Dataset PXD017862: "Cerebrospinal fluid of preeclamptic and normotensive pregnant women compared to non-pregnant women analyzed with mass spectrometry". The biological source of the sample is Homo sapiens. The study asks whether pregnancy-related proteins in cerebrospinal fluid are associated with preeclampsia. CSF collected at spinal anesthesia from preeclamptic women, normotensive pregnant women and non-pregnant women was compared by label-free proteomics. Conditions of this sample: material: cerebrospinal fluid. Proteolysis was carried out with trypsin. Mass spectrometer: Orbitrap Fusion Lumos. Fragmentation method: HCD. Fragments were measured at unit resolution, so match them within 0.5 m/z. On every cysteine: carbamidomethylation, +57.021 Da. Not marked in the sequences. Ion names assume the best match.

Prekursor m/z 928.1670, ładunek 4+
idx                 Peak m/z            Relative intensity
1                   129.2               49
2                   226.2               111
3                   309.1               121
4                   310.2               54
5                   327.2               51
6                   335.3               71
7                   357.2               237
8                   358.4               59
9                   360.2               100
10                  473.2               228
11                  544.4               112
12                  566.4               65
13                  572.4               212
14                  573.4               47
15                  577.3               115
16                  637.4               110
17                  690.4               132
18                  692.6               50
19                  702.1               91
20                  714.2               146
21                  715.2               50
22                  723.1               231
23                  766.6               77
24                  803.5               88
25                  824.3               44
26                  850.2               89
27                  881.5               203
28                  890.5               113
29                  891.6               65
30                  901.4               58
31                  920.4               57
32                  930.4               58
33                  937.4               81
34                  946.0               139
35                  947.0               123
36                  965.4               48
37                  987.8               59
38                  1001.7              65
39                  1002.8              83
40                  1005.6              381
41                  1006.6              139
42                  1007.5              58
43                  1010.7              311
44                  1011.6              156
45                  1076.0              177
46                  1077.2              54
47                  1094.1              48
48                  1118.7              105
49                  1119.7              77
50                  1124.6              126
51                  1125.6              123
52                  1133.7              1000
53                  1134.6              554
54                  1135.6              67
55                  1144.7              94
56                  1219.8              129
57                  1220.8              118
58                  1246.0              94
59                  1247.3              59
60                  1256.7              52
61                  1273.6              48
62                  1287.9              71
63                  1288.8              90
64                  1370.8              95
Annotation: 335.3 y3+ | 544.4 b10++ | 577.3 y5+ | 637.4 b12++ | 690.4 y6+ | 702.1 b13++ | 723.1 y13++ | 803.5 y7+ | 881.5 b16++ | 890.5 y8+ | 891.6 y8+ M+1 | 901.4 b8+ | 946.0 b17++ | 1005.6 y9+ | 1006.6 y9+ M+1 | 1010.7 b18++ | 1076.0 b19++ | 1118.7 y10+ | 1119.7 y10+ M+1 | 1124.6 b20-H2O++ | 1133.7 b20++ | 1144.7 b11+ | 1219.8 y11+ | 1220.8 y11+ M+1 | 1246.0 b22++ | 1273.6 b12+
Suggested sequence: RKEAEGTEEGGEEEDDEEMDPQTIDSLIELSTK
Certainty: 0.99
Competing matches: n/a
PTMs: none
Theoretical neutral mass: 3708.6320 Da
Explained intensity: 53%
Cleavages seen: 18 of 32
Species: Homo sapiens